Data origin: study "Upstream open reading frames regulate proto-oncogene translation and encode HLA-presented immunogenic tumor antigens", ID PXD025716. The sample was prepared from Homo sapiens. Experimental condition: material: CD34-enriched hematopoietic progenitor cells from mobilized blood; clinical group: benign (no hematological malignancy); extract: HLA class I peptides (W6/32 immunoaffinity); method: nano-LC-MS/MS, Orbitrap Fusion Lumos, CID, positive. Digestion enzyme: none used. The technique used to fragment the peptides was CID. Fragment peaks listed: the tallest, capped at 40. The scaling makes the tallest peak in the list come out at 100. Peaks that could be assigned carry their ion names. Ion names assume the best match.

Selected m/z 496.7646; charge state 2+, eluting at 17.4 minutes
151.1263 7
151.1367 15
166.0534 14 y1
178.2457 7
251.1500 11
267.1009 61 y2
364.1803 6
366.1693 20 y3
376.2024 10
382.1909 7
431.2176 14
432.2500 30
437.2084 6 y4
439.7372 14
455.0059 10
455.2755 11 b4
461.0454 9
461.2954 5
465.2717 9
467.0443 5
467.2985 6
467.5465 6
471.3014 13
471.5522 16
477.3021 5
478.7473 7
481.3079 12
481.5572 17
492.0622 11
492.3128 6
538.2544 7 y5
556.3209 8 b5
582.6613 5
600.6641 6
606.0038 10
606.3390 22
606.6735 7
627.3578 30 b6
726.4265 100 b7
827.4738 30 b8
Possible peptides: {"ARVQTAVTM[Oxidation]": 0.80, "RSGVGVAVTM[Oxidation]": 0.15}
The fragments do not clearly separate these candidates.